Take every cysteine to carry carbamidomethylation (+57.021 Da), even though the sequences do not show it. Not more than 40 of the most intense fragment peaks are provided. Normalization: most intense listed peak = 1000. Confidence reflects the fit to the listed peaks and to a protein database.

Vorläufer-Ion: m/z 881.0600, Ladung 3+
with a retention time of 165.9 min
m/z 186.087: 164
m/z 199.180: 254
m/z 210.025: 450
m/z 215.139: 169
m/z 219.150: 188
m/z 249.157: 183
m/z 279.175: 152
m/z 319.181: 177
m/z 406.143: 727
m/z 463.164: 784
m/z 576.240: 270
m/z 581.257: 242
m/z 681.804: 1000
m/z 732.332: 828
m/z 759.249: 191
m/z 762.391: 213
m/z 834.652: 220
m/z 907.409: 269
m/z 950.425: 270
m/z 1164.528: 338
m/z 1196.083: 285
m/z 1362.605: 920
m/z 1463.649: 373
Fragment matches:
- y11, 1362.605
- y11++, 681.804
- y12 +T, 1463.649
- y12++, 732.332
- b2 +GQ, 186.087
- TL internal, 215.139
Assignment: GQLQFDM[Oxidation]WGVTPTDQCDWATLR
Conf.: possible, 60%
Precursor neutral mass: 2640.158 Da

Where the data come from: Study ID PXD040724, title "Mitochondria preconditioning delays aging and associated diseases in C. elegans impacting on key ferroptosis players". The sample originates from Caenorhabditis elegans. The study asks whether mild iron depletion, through frataxin silencing or the iron chelator bipyridine, protects C. elegans against hypoxia-, age- and proteotoxicity-induced neuromuscular decline, possibly by counteracting ferroptosis. Proteomics of worm lysates was used to examine the mechanism. The sample: material: whole worms; extract: tryptic digest of worm lysate. The digest was prepared with trypsin. Measured on Q Exactive.